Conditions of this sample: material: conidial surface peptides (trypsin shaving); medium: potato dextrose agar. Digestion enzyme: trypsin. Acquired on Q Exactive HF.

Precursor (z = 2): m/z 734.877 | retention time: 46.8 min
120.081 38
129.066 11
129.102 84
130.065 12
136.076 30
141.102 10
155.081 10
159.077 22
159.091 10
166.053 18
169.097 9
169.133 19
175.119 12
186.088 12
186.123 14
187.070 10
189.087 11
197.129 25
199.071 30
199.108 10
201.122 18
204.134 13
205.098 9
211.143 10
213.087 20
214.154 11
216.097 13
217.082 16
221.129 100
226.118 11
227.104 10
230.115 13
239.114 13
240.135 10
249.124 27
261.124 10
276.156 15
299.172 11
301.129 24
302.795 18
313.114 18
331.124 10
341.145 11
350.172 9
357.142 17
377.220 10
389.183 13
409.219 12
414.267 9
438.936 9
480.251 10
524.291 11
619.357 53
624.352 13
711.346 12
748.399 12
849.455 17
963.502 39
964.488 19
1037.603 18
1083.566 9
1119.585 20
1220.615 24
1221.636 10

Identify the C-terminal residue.
Tyrosine (Y)

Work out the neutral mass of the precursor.
1467.739 Da, which is the difference m/z − 1.00728 multiplied by 2.

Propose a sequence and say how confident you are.
#1 TFTGVNTEPIARY	99%

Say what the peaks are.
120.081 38 imm F
129.066 11 unknown
129.102 84 unknown
130.065 12 unknown
136.076 30 imm Y
141.102 10 unknown
155.081 10 unknown
159.077 22 unknown
159.091 10 unknown
166.053 18 unknown
169.097 9 unknown
169.133 19 unknown
175.119 12 unknown
186.088 12 unknown
186.123 14 unknown
187.070 10 unknown
189.087 11 unknown
197.129 25 unknown
199.071 30 unknown
199.108 10 unknown
201.122 18 unknown
204.134 13 unknown
205.098 9 unknown
211.143 10 unknown
213.087 20 unknown
214.154 11 unknown
216.097 13 unknown
217.082 16 unknown
221.129 100 a2
226.118 11 unknown
227.104 10 unknown
230.115 13 unknown
239.114 13 unknown
240.135 10 unknown
249.124 27 b2
261.124 10 unknown
276.156 15 unknown
299.172 11 unknown
301.129 24 unknown
302.795 18 unknown
313.114 18 unknown
331.124 10 unknown
341.145 11 unknown
350.172 9 b3
357.142 17 unknown
377.220 10 unknown
389.183 13 b4-H2O
409.219 12 y3
414.267 9 unknown
438.936 9 unknown
480.251 10 unknown
524.291 11 unknown
619.357 53 y5
624.352 13 unknown
711.346 12 unknown
748.399 12 y6
849.455 17 y7
963.502 39 y8
964.488 19 unknown
1037.603 18 unknown
1083.566 9 unknown
1119.585 20 y10
1220.615 24 y11
1221.636 10 unknown

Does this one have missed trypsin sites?
n = 1; after R12.